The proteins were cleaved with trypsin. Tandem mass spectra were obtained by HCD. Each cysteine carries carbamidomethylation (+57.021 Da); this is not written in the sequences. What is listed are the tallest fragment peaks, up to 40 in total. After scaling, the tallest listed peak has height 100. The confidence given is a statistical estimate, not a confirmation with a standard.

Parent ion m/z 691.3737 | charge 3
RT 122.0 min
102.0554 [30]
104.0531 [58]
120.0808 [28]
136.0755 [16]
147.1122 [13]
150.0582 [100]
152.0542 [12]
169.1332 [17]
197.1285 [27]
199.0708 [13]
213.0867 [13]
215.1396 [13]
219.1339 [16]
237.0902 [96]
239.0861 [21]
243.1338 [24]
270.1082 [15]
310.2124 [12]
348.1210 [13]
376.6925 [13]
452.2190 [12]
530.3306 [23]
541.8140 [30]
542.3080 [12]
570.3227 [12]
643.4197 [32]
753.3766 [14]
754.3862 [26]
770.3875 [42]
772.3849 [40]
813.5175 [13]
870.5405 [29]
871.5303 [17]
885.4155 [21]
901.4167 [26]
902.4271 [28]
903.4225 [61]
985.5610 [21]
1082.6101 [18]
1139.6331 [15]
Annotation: 147.11 [y1], 530.33 [y5], 643.42 [y6], 813.52 [y8], 870.54 [y9], 985.56 [y10], 1082.61 [y11], 541.81 [y11²⁺], 1139.63 [y12], 570.32 [y12²⁺], 270.11 [int. GPD], 102.06 [immonium E], 120.08 [immonium F]
Top hit: IGSFNALTEGPDGGLLNLGVK [90%]
Modifications: none
Calculated mass: 2071.0950 Da
Error: +2.1 ppm
Bonds covered: 8 of 20
Observed mass: 2071.099 Da
Termini: one end was not made by the enzyme
Order not fixed by the main ion series: I1-E9, G14-L15, N17-V20